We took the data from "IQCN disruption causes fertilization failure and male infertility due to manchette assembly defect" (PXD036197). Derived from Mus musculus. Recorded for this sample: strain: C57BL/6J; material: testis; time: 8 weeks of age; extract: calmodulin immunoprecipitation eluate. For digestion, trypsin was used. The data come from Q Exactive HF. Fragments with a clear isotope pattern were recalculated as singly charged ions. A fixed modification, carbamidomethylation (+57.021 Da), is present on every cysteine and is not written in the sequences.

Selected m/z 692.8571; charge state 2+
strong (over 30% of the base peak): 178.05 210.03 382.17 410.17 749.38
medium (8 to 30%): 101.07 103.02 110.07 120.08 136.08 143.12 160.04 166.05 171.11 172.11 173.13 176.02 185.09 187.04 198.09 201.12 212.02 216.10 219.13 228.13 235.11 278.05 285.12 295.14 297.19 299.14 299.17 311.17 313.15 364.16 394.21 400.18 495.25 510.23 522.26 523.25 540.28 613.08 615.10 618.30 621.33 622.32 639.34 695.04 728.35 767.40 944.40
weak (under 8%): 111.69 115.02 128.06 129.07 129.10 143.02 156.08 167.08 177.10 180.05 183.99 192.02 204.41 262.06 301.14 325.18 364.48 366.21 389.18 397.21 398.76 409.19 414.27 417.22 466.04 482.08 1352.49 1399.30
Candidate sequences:
* QSGPGLVQPSQSLS: high
Mods: none
Molecular formula: C58H97N17O22
Precursor error: +0.2 ppm
Bond coverage: 5 of 13
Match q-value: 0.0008
Neutral mass: 1383.700 Da
Termini: one end was not made by the enzyme
Fragment matches: 219.13 is y2, 618.30 is y6, 216.10 is b2, 540.28 is b6, 639.34 is b7, 767.40 is b8, 201.12 is y2-H2O, 728.35 is y7-H2O, 198.09 is b2-H2O, 409.19 is b5-H2O, 410.17 is b5-NH3, 522.26 is b6-H2O, 523.25 is b6-NH3, 621.33 is b7-H2O, 622.32 is b7-NH3, 749.38 is b8-H2O, 101.07 is a1, 295.14 is int(QPS-H2O), 313.15 is int(QPS), 400.18 is int(PSQS)